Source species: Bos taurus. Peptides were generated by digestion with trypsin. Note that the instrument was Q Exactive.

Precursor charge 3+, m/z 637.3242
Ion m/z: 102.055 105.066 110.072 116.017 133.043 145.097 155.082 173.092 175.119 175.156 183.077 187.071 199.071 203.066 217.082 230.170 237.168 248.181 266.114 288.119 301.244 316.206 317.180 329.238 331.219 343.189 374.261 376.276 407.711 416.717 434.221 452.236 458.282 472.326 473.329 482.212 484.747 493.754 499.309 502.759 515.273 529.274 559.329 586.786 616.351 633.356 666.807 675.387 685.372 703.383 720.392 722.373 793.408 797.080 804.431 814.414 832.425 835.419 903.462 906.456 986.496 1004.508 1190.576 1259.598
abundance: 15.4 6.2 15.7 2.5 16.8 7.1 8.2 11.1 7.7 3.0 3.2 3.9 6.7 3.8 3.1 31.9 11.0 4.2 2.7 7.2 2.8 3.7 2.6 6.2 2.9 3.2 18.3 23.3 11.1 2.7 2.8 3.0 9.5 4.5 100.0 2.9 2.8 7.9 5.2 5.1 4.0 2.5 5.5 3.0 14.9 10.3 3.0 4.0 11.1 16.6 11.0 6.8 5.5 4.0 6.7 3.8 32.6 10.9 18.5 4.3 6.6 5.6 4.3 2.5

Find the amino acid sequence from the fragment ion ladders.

The 3+ precursor at m/z 637.3242 corresponds to a neutral mass of 1908.951 Da.

y series, read from the C-terminus, starting from water plus a proton (19.018):
y1 376.276: +357.258 = K(+229.16)
y2 473.329: +97.053 = P
y3 633.356: +160.027 = C(+57.02)
y4 720.392: +87.036 = S
y5 835.419: +115.027 = D
y6 906.456: +71.037 = A
Subtracting the last y ion from MH+: 1003.50 = an unassigned stretch

The b ladder begins at 1.007 (a proton) and is read from the N-terminus:
b1 329.238: +328.231 = V with the terminal +229.16
b2 458.282: +129.044 = E
b3 559.329: +101.047 = T
b4 616.351: +57.022 = G
b5 703.383: +87.032 = S
b6 832.425: +129.042 = E
b7 903.462: +71.037 = A
b8 1004.508: +101.046 = T
b 1190.576: +186.068 = a gap that could be W, or A + D, or E + G

The peptide in the match is [TMT6plex]-VETGSEATADSC[Carbamidomethyl]PK[TMT6plex], at 1908.950 Da by calculation.

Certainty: near certain
Peak identities: 102.055 is imm(E), 133.043 is imm(C(cam)), 145.097 is int(AT-CO), 155.082 is int(AT-H2O), 173.092 is int(AT), 187.071 is int(AD), 199.071 is int(SE-H2O), 203.066 is int(DS), 217.082 is int(SE), 230.170 is cleaved tag, 237.168 is y2++, 288.119 is int(ETG), 301.244 is a1, 317.180 is y3++, 329.238 is b1, 376.276 is y1, 458.282 is b2, 473.329 is y2, 559.329 is b3, 616.351 is b4, 633.356 is y3, 675.387 is a5, 685.372 is b5-H2O, 703.383 is b5, 720.392 is y4, 804.431 is a6, 814.414 is b6-H2O, 832.425 is b6, 835.419 is y5, 903.462 is b7, 906.456 is y6, 986.496 is b8-H2O, 1004.508 is b8, 1190.576 is b10, 1259.598 is b11-H2O